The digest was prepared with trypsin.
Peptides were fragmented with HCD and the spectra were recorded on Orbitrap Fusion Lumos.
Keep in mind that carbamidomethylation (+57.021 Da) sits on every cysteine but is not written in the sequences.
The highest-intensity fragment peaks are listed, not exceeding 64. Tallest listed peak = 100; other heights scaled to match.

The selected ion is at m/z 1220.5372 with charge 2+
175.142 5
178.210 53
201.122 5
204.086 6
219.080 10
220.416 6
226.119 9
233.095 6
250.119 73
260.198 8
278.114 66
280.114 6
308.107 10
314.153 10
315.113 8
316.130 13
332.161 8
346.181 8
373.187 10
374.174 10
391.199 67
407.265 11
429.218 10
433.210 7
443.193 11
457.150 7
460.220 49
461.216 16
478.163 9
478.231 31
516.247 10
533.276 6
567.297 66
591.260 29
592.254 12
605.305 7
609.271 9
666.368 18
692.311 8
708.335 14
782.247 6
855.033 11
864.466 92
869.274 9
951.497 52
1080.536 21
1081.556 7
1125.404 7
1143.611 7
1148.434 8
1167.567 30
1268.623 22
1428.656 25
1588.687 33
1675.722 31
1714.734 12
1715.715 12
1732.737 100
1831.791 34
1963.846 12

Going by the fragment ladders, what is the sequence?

The precursor's neutral mass is 2439.060 Da, given m/z 1220.5372 and charge 2+.

y series, C-terminal end first, starting from the mass of water plus a proton (19.018):
y2 260.198: +241.180 = a gap consistent with K + L/I
y3 407.265: +147.067 = F
y4 567.297: +160.032 = C(+57.02)
y5 666.368: +99.071 = V
y7 864.466: +198.098 = a gap consistent with P + T
y8 951.497: +87.031 = S
y9 1080.536: +129.039 = E
y10 1167.567: +87.031 = S
y11 1268.623: +101.056 = T
y12 1428.656: +160.033 = C(+57.02)
y13 1588.687: +160.031 = C(+57.02)
y14 1675.722: +87.035 = S
y15 1732.737: +57.015 = G
y16 1831.791: +99.054 = V
From the last y ion to the whole peptide (MH+): 608.28 = an unresolved gap

b fragments, read from the N-terminus, starting with one proton (1.007):
b2 278.114: +277.107 = a gap consistent with N + Y
b3 391.199: +113.085 = L/I
b4 478.231: +87.032 = S
b5 609.271: +131.040 = M
b6 708.335: +99.064 = V

So far the sequence reads [277.107]LSMVGSCCTSES[198.098]VCF[241.180], with masses in place of the unread parts. Leu and Ile weigh the same, so both are written L.

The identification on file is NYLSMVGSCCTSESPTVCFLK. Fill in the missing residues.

The gap of 277.107 is NY, calculated 277.106.
The gap of 198.098 is PT, calculated 198.100.
The gap of 241.180 is LK, calculated 241.179.
Total: 2439.058 Da calculated, 2439.060 Da from the precursor.

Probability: 99%
Identified fragments: int. LS (201.122), int. SM (219.080), a2+ (250.119), y2+ (260.198), b2+ (278.114), int. CF-CO (280.114), int. CF (308.107), b3-H2O+ (373.187), b3-NH3+ (374.174), b3+ (391.199), y3+ (407.265), b4-H2O+ (460.220), int. CTSE (478.163), b4+ (478.231), y4+ (567.297), b5-H2O+ (591.260), b5+ (609.271), y5+ (666.368), b6+ (708.335), y7+ (864.466), y8+ (951.497), y9+ (1080.536), y10+ (1167.567), y11+ (1268.623), y12+ (1428.656), y13+ (1588.687), y14+ (1675.722), y15-H2O+ (1714.734), y15-NH3+ (1715.715), y15+ (1732.737), y16+ (1831.791)